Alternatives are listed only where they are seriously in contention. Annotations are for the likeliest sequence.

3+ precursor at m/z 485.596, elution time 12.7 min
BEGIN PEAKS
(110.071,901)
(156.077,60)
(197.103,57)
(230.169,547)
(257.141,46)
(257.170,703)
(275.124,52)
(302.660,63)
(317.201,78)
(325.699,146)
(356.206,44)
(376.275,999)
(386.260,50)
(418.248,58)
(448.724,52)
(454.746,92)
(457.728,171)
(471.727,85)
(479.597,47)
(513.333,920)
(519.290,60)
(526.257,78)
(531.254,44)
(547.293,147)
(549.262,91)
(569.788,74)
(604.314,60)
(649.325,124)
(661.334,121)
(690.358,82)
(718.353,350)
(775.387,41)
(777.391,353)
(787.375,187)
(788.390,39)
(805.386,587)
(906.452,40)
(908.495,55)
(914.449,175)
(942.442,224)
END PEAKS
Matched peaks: 376.275 is y1, 513.333 is y2, 110.071 is imm H, 257.170 is y2^2, 805.386 is b7, 230.169 is cleaved tag, 777.391 is a7, 718.353 is b6, 942.442 is b8, 787.375 is b7-H2O, 914.449 is a8, 547.293 is b3, 325.699 is y3^2, 661.334 is b5, 454.746 is y7^2, 471.727 is b8^2, 690.358 is a6, 317.201 is b1, 569.788 is y9^2, 604.314 is b4, 418.248 is b2, 908.495 is y7, 275.124 is internal HH, 479.597 is precursor-H2O^3, 531.254 is b9-H2O^2
Putative IDs: {"[TMT6plex]-STEGGGSHHK[TMT6plex]": "99%"}
Chemical formula: C55[13C]8H101N17[15N]2O20
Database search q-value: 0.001
Protein match: Heterogeneous nuclear ribonucleoprotein L-like (Hnrnpll, Q921F4)
Location: 111-120
Protein's organism: Mus musculus
Peptide ends: one end was not made by the enzyme

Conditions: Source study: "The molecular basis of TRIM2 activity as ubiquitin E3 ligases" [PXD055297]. Species in the dataset: Homo sapiens and Mus musculus. Experimental condition: method: TMT isobaric labelling, high pH reversed-phase fractionation, nanoLC-MS/MS DDA; fraction: fraction 7. Protease used: trypsin. The experiment used HCD for fragmentation.